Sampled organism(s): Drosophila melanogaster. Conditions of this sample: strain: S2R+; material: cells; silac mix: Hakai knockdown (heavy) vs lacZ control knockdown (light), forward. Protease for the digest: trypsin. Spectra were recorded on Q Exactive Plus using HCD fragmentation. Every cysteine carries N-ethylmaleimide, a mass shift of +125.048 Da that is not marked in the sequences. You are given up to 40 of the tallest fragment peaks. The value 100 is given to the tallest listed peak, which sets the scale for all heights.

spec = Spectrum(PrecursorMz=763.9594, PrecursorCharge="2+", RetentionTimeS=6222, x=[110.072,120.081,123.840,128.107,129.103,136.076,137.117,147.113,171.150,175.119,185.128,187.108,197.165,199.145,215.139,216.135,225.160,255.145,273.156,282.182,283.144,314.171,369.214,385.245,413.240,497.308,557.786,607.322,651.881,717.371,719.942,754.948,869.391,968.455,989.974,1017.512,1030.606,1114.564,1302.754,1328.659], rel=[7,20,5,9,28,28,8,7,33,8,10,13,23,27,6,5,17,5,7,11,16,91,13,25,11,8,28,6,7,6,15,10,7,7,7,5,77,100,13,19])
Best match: (+26)-VVGSKPLYVALAQR (30%)
Precursor neutral mass: 1525.904 Da
Fragment ions: Imm-Y = 136.076 | y1 = 175.119 | a2 = 197.165 | b2 = 225.160 | int GSK-H2O = 255.145 | int GSK = 273.156 | b3 = 282.182 | b4 = 369.214 | b5 = 497.308 | y12^2 = 651.881 | parent-H2O^2 = 754.948 | y9 = 1030.606 | y12 = 1302.754